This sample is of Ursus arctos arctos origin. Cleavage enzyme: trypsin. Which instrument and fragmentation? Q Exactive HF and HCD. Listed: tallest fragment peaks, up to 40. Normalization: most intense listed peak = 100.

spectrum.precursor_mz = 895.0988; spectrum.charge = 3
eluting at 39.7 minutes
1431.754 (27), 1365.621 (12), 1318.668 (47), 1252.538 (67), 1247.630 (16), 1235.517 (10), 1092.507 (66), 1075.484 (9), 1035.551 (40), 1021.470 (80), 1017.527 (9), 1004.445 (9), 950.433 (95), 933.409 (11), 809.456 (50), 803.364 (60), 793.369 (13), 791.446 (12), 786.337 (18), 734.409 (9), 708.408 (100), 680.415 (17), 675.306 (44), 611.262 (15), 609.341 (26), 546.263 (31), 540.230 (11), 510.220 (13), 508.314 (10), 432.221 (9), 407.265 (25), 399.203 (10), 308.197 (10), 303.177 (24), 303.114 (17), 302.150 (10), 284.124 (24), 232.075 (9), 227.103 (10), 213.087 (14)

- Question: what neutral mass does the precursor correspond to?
  M = (m/z − 1.00728) × 3 = 2682.275 Da.

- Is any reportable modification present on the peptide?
  Yes, record carbamidomethylation on C15.

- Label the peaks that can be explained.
  y2 303.177 | y3 432.221 | y4 546.263 | y5 675.306 | y6 803.364 | y7 950.433 | y8 1021.470 | y9 1092.507 | y10 1252.538 | y11 1365.621 | b3 302.150 | b4 399.203 | b6 609.341 | b7 708.408 | b8 809.456 | b10 1035.551 | b12 1247.630 | b13 1318.668 | b14 1431.754 | y6-NH3 786.337 | y7-NH3 933.409 | y8-NH3 1004.445 | y9-NH3 1075.484 | y10-NH3 1235.517 | b8-H2O 791.446 | a7 680.415 | internal-PD 213.087 | internal-PE 227.103 | internal-C(cam)A 232.075 | internal-PDA 284.124 | internal-C(cam)AA 303.114 | internal-PPL 308.197 | internal-PPLV 407.265 | internal-PPLVT 508.314 | internal-PEPDA 510.220

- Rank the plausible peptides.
  PGFPPLVTPEPDALC(cam)AAFQENEQR (prob. 99%)

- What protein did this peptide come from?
  Albumin (ALB, A0A452QRW5, Ursus americanus), residues 131 to 154; the same sequence is also encoded elsewhere (other genes: 1).

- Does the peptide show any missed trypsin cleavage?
  None present.